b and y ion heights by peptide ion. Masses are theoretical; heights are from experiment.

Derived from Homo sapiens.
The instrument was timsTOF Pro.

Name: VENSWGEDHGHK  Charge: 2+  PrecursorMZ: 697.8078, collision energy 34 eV
229.118	51	b2
284.172	37	y2
341.193	63	y3
430.193	51	b4
593.279	81	y5
722.322	80	y6
779.343	51	y7
965.422	100	y8
1052.454	47	y9
1166.497	34	y10

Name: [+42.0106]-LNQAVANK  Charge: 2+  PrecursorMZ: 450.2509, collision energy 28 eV
261.156	83	y2
332.193	63	y3
398.203	100	b3
431.261	32	y4
469.241	68	b4
502.298	92	y5
568.309	52	b5
753.389	64	b7

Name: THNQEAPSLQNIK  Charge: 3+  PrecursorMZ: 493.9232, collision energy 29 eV
239.114	36	b2
353.157	27	b3
400.237	100	y7^2+
481.215	64	b4
502.298	23	y4
610.258	95	b5
615.382	40	y5
621.328	21	y11^2+
681.295	32	b6
702.414	32	y6
799.467	96	y7
865.380	13	b8
870.504	35	y8

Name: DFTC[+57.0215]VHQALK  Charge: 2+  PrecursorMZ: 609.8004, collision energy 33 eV
263.103	63	b2
331.234	74	y3
364.150	24	b3
459.293	56	y4
524.181	36	b4
596.352	62	y5
623.249	100	b5
695.420	32	y6
760.308	55	b6
855.451	62	y7
888.367	36	b7
956.498	82	y8
959.404	31	b8
1072.488	5	b9
1103.567	21	y9

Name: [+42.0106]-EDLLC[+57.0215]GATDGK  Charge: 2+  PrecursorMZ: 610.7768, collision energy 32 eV
319.161	40	y3
420.209	100	y4
491.246	59	y5
730.308	32	b6
821.382	30	y8
902.392	31	b8
1049.493	27	y10

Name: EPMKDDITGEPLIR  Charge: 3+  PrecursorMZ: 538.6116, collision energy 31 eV
249.674	97	y4^2+
288.203	77	y2
401.287	32	y3
498.340	100	y4
627.382	51	y5
684.404	98	y6
785.452	40	y7
987.445	29	b9
1013.563	44	y9
1128.589	8	y10

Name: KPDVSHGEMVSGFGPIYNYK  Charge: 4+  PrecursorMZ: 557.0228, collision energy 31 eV
310.176	24	y2
341.182	52	b3
424.219	19	y3
425.706	53	b8^2+
491.227	100	b9^2+
540.761	52	b10^2+
584.277	45	b11^2+
587.282	34	y4
612.788	67	b12^2+
664.341	45	b6
700.366	33	y5
721.363	39	b7
797.419	28	y6
854.441	23	y7
1167.546	17	b11
1224.568	30	b12

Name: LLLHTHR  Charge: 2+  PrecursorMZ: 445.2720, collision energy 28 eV
312.178	43	y2
413.226	34	y3
550.284	27	y4
663.369	82	y5
776.453	100	y6

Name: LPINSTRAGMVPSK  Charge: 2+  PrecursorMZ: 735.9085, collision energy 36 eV
324.228	83	b3
331.198	96	y3
430.266	94	y4
438.271	65	b4
618.328	100	y6
689.365	53	y7

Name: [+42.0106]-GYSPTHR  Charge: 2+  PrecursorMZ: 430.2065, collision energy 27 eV
263.103	100	b2
312.178	57	y2
413.226	90	y3
510.278	63	y4
548.235	49	b5
685.294	75	b6
760.374	39	y6

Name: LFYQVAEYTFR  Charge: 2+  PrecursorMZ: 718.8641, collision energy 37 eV
261.160	45	b2
322.187	27	y2
424.223	37	b3
552.282	25	b4
586.298	44	y4
651.350	17	b5
715.341	24	y5
722.387	23	b6
786.378	54	y6
885.446	100	y7
1013.505	48	y8
1014.493	41	b8
1176.568	31	y9

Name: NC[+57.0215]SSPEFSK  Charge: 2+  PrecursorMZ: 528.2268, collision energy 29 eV
234.145	73	y2
275.081	26	b2
381.213	37	y3
510.256	55	y4
607.309	100	y5
675.240	38	b6
694.341	52	y6
781.373	22	y7
822.309	22	b7
941.403	27	y8